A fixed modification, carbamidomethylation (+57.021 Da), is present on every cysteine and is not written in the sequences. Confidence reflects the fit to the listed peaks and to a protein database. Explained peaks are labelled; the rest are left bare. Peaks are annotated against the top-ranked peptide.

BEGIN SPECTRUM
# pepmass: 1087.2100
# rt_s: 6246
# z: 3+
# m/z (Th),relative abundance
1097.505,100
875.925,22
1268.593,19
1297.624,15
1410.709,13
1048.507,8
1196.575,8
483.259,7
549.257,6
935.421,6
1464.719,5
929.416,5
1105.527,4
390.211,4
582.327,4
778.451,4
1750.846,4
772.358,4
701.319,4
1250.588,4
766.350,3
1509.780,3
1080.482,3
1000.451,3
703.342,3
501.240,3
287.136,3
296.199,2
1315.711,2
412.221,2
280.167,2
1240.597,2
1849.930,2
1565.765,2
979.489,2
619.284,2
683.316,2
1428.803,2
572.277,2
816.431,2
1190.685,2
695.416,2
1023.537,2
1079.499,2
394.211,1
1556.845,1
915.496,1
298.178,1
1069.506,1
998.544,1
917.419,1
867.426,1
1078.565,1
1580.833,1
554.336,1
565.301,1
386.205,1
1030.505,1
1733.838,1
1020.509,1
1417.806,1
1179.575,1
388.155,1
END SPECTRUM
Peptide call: unidentified

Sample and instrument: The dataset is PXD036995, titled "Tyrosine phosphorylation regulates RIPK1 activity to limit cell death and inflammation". Taxon: Homo sapiens. The study asks how tyrosine phosphorylation of RIPK1 regulates TNF-induced cell death and inflammation. For the proteomics part, Flag-tagged human RIPK1 was overexpressed in HEK293T cells and immunoprecipitated to identify associated proteins, including candidate kinases, by LC-MS/MS of excised gel bands. Sample details: strain: HEK293T; material: cells; genotype: overexpression of Flag-tagged human RIPK1; treatment: anti-Flag pull-down of Flag-RIPK1; extract: anti-Flag immunoprecipitate, in-gel tryptic digest. The digest was prepared with trypsin. The mass spectrometer used was Orbitrap Fusion, with HCD as the fragmentation method.